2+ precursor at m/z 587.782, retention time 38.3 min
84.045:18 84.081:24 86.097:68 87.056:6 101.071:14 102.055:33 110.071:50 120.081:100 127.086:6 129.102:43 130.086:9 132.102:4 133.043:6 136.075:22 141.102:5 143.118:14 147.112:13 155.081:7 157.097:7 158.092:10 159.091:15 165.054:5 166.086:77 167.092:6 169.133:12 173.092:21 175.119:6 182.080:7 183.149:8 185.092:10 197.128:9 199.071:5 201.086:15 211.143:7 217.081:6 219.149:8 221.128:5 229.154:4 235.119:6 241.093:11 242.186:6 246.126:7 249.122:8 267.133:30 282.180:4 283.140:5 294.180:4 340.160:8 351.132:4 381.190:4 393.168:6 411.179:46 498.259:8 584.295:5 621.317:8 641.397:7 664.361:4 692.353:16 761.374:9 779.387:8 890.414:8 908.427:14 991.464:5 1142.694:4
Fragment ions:
166.09  y1
267.13  y2
411.18  b3
621.32  b5
692.35  b6
779.39  b7
908.43  b8
249.12  y2-H2O
393.17  b3-H2O
761.37  b7-H2O
381.19  b7-H2O++
890.41  b8-H2O
991.46  b9-H2O
133.04  a1
246.13  a2
664.36  a6
183.15  internal PL-CO
199.07  internal SE-H2O
211.14  internal PL
217.08  internal SE
235.12  internal HP
282.18  internal PLA
84.05  immonium E-H2O
86.10  immonium L/I
102.06  immonium E
110.07  immonium H
120.08  immonium F
Proposed peptides:
1) C(cam)LHPLASETF 99%
Molecular formula: C52H79N13O16S
Explained intensity: 60%
Bonds covered: 6 of 9
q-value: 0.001
Measured neutral mass: 1173.549 Da
Cleavage: one end was not made by the enzyme
Order taken from the database: C1-H3, P4-L5

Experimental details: Recorded for this sample: material: liver. The digesting enzyme was trypsin. Fragmentation used: HCD.